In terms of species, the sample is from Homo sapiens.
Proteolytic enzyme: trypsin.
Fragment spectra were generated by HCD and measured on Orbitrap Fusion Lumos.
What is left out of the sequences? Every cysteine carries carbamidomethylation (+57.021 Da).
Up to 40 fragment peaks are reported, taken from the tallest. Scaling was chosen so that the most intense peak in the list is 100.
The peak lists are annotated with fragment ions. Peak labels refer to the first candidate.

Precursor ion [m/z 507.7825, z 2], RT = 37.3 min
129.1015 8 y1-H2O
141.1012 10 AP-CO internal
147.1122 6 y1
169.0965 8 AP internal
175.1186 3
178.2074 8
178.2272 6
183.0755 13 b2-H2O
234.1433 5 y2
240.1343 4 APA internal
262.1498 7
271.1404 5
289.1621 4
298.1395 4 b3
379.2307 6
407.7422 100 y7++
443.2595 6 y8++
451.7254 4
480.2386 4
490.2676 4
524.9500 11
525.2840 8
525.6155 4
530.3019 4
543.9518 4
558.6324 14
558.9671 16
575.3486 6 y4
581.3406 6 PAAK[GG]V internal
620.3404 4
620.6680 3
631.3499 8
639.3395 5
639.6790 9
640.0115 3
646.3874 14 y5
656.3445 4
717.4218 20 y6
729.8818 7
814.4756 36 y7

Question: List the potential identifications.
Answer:
  [Acetyl]-SAPAAK[GG]VSK (99%)

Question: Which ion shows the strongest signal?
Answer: The ion observed at m/z 407.7422 is y7++. It represents the last 7 residues (PAAKVSK), charge 2+.

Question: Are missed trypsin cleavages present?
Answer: No.